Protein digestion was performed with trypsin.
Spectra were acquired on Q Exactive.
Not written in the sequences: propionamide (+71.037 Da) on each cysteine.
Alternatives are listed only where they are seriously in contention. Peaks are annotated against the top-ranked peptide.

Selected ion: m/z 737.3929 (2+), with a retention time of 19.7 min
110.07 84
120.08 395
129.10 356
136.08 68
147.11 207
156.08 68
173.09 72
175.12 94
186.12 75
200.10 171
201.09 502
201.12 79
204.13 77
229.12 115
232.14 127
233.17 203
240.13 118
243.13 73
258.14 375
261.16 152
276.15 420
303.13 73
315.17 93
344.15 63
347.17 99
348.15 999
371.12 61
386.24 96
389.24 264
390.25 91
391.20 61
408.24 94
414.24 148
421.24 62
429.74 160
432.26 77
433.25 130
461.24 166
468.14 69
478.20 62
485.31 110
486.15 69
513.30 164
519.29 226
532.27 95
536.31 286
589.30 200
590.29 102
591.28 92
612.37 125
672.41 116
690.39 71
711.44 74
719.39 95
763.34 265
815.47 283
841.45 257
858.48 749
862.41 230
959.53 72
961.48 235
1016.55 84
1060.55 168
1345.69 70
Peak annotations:
| m/z | ion |
|---|---|
| 129.10 | y1-H2O |
| 147.11 | y1 |
| 186.12 | b2 |
| 204.13 | y2 |
| 315.17 | b3 |
| 386.24 | a4 |
| 414.24 | b4 |
| 485.31 | a5 |
| 513.30 | b5 |
| 532.27 | y6 |
| 589.30 | y7 |
| 612.37 | b6 |
| 711.44 | b7 |
| 763.34 | y8 |
| 862.41 | y9 |
| 961.48 | y10 |
| 1060.55 | y11 |
| 1345.69 | y14 |
Putative peptide: KGEVVVVCGPSGSGK (prob. 99%)
Formula: C62H108N18O21S | Theoretical neutral mass: 1472.7657 Da | Matched intensity: 26% | Bonds covered: 11 of 14